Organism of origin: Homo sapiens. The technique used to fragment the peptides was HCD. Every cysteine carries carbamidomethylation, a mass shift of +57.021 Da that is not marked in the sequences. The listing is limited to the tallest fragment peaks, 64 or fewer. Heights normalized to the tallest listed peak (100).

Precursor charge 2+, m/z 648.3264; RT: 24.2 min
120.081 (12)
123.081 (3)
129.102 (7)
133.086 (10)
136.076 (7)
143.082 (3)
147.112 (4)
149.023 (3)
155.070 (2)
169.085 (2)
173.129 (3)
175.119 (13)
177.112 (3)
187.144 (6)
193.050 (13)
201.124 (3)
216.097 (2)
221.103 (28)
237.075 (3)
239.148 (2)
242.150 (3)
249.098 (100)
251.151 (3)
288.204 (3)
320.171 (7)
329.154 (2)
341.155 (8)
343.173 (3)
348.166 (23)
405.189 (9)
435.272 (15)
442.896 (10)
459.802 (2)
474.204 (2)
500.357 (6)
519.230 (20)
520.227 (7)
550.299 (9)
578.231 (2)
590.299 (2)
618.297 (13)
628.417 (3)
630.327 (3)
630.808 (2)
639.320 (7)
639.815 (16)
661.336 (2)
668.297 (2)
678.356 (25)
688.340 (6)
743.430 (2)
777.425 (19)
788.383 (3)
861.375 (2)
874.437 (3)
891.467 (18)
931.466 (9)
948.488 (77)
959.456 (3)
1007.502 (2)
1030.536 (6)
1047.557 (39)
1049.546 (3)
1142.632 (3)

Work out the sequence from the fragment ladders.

With m/z 648.3264 and charge 2+, the precursor has a neutral mass of 1294.638 Da.

y ladder from the C-terminus, baseline water + proton = 19.018:
y1 175.119: +156.101 = R
y2 288.204: +113.085 = L/I
y3 435.272: +147.068 = F
y4 550.299: +115.027 = D
y5 678.356: +128.057 = Q
y6 777.425: +99.069 = V
y7 891.467: +114.042 = N
y8 948.488: +57.021 = G
y9 1047.557: +99.069 = V
Difference between MH+ and the last y ion: 248.09 = tentatively M(+15.99) + T, order unknown

b series, N-terminal residue first, counted from a proton (1.007):
b2 249.098: +248.091 = tentatively M(+15.99) + T, order unknown
b3 348.166: +99.068 = V
b4 405.189: +57.023 = G
b5 519.230: +114.041 = N
b6 618.297: +99.067 = V

These singly charged ions give only part of the sequence: [248.091 Da]VGNVQDFLR. Leu and Ile weigh the same, so both are written L.

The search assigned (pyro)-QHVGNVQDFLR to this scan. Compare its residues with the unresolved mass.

248.091 = (pyro)-QH (calculated 248.091)
Total: 1294.642 Da calculated, 1294.638 Da from the precursor.

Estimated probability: 0.99
Fragment matches: F immonium (120.081), y1 (175.119), a2 (221.103), b2 (249.098), y2 (288.204), a3 (320.171), b3 (348.166), b4 (405.189), y3 (435.272), b5 (519.230), y4 (550.299), b6 (618.297), prec-H2O^2 (639.320), prec-NH3^2 (639.815), y5-NH3 (661.336), y5 (678.356), y6 (777.425), y7-NH3 (874.437), y7 (891.467), y8-NH3 (931.466), y8 (948.488), y9-NH3 (1030.536), y9 (1047.557)